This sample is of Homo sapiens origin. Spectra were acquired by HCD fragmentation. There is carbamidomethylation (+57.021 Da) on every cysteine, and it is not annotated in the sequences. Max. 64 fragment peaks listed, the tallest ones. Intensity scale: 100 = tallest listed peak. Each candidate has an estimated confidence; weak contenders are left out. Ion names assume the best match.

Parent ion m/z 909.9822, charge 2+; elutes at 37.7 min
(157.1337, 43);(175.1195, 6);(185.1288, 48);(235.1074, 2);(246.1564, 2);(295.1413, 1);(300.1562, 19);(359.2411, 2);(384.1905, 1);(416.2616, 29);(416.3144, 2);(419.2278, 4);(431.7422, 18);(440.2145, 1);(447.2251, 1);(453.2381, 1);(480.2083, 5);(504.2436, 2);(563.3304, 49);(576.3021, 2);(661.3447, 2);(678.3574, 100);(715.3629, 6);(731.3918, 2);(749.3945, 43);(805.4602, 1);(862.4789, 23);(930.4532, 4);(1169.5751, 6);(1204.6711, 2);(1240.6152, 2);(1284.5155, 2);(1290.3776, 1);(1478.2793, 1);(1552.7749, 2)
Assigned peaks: 175.1195 = y1, 246.1564 = y2, 359.2411 = y3, 416.2616 = y4, 563.3304 = y5, 678.3574 = y6, 749.3945 = y7, 862.4789 = y8, 431.7422 = y8 2+, 157.1337 = LA-CO internal, 185.1288 = LA internal, 300.1562 = IAD internal, 447.2251 = IADF internal
Hits:
1. [Carbamyl]-VGERLACKIADFGLAR - 99%
Chemical formula: C78H131N25O23S; Monoisotopic mass: 1817.9570 Da; Mass error: -4.0 ppm; Cleavages seen: 8 of 15; Precursor neutral mass: 1817.950 Da; Residues whose order the peaks leave open: V1-K8